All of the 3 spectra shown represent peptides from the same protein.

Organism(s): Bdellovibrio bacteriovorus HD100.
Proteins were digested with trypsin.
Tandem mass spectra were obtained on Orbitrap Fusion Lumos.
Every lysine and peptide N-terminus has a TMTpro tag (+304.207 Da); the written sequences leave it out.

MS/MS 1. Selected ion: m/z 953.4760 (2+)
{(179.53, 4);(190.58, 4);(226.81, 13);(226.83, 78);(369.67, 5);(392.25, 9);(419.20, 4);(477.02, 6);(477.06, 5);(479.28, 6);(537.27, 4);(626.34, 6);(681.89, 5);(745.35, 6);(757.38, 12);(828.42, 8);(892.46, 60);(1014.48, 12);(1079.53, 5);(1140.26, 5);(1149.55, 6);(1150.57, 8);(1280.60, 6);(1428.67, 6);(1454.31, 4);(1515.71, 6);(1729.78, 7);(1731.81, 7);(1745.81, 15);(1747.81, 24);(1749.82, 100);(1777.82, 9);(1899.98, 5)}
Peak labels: 537.27: y4 | 892.46: y8 | 1149.55: y11 | 1280.60: y12 | 392.25: b1 | 479.28: b2 | 626.34: b3 | 757.38: b4 | 828.42: b5 | 1014.48: b7 | 1731.81: b14 | 419.20: y3-NH3 | 1150.57: y11 M+1
Interpretation: SSFMAADGQGLTFNR
Certainty: 99%

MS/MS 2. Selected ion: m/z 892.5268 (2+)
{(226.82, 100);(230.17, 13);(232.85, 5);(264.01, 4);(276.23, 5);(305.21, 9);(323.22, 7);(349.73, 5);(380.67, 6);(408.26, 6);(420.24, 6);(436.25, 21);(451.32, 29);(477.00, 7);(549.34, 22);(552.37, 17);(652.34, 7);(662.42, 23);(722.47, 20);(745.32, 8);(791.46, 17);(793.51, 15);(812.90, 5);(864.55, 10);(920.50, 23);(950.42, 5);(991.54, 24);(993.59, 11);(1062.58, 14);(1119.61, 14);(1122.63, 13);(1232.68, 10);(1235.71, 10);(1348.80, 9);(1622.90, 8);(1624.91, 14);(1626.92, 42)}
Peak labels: 451.32: y1 | 552.37: y2 | 722.47: y4 | 793.51: y5 | 864.55: y6 | 993.59: y7 | 1122.63: y8 | 1235.71: y9 | 1348.80: y10 | 436.25: b1 | 549.34: b2 | 662.42: b3 | 791.46: b4 | 920.50: b5 | 991.54: b6 | 1062.58: b7 | 1119.61: b8 | 1232.68: b9 | 408.26: a1 | 305.21: whole tag
Interpretation: MLIEEAAGITK
Certainty: 99%

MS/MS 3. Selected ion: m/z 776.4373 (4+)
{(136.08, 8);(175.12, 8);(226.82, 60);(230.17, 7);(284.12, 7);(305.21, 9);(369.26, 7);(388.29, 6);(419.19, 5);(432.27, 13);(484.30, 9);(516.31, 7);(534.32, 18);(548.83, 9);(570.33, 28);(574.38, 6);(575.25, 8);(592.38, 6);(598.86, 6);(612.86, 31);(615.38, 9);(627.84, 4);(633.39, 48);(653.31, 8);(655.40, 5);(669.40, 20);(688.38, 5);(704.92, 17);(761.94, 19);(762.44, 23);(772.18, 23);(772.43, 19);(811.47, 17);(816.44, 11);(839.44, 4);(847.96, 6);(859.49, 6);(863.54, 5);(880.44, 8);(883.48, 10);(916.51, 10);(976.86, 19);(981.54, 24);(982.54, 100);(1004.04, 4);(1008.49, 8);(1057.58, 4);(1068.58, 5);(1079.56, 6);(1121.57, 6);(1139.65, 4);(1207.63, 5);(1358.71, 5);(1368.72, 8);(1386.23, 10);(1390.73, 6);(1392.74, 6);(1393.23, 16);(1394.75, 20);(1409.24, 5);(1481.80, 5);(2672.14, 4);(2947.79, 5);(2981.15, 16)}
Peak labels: 175.12: y1 | 863.54: y5 | 432.27: y5 2+ | 1139.65: y7 | 570.33: y7 2+ | 627.84: y8 2+ | 1368.72: y9 | 1481.80: y10 | 847.96: y12 2+ | 883.48: y13 2+ | 1004.04: y15 2+ | 1068.58: y16 2+ | 369.26: b1 2+ | 484.30: b3 2+ | 548.83: b4 2+ | 612.86: b5 2+ | 669.40: b6 2+ | 704.92: b7 2+ | 761.94: b8 2+ | 811.47: b9 2+ | 982.54: b12 2+ | 839.44: y12-NH3 2+ | 859.49: b10-NH3 2+ | 772.18: precursor-NH3 4+ | 305.21: whole tag | 762.44: b8 2+ M+1 | 772.43: precursor-NH3 4+ M+1
Interpretation: KTEEQLANVLNDFEGAQKR
Certainty: 99%

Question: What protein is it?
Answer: Chromosome partition protein Smc (smc, Q6MNS9).

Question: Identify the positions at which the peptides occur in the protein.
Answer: MLIEEAAGITK (162-172), SSFMAADGQGLTFNR (588-602), KTEEQLANVLNDFEGAQKR (714-732).

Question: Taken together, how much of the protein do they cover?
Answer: The peptides cover 45 of the 1195 residues, i.e. 4%.